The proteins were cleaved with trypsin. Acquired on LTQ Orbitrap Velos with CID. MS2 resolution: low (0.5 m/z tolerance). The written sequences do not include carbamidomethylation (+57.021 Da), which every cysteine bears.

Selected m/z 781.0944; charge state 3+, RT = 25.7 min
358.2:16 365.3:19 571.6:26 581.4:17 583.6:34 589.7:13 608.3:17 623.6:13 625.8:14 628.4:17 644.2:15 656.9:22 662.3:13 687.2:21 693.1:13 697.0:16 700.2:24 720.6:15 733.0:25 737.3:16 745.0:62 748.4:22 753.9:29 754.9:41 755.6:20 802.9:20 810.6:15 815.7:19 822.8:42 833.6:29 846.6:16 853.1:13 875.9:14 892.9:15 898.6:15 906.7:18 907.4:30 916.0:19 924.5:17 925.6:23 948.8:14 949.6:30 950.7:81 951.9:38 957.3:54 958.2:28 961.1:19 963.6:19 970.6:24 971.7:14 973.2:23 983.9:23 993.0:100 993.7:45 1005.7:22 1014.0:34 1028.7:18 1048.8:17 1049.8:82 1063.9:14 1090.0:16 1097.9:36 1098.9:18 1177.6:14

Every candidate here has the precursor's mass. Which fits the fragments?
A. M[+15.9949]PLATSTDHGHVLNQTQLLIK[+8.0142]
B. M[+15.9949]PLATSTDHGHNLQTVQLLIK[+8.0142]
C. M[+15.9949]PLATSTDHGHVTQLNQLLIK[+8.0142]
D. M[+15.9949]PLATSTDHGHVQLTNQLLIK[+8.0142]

Choice B (M[+15.9949]PLATSTDHGHNLQTVQLLIK[+8.0142]).

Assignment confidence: 99%
Peak annotations:
y18²⁺: 993.0
y8: 950.7
y17²⁺: 957.3
y7: 822.8
y13²⁺: 754.9
y8 M+1: 951.9
y20²⁺: 1097.9
b8: 833.6
b9: 970.6
y16²⁺: 906.7
b17²⁺: 924.5
b3: 358.2
b9 M+1: 971.7
y9: 1063.9
y10²⁺: 589.7